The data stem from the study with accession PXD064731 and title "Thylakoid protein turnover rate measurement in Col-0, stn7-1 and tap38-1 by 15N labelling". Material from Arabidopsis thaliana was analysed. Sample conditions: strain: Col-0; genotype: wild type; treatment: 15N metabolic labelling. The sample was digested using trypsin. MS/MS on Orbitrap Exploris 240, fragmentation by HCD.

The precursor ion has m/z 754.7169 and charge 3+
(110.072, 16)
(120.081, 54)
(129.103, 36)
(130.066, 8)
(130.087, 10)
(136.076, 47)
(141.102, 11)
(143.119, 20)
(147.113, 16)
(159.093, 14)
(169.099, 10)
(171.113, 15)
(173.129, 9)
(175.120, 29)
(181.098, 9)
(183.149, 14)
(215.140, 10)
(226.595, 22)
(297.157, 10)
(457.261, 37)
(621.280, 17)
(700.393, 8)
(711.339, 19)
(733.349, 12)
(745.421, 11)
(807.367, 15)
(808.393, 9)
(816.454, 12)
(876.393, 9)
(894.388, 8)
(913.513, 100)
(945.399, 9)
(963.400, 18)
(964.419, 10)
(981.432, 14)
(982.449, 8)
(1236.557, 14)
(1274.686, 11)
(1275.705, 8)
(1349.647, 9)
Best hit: C(pyrocam)VVHAAWSSPTGLPAQTLIDR, doubtful, 35%
Neutral mass: 2261.129 Da
Fragment ions: 110.072 Imm-H, 141.102 int(PA-CO), 143.119 int(GL-CO), 159.093 Imm-W, 169.099 int(PA), 171.113 int(GL), 175.120 y1, 215.140 int(TL), 297.157 int(PAQ), 457.261 y8(2+), 621.280 b6, 745.421 y6, 807.367 b7, 816.454 y7, 876.393 b8-H2O, 894.388 b8, 913.513 y8, 963.400 b9-H2O, 981.432 b9, 1236.557 b12, 1349.647 b13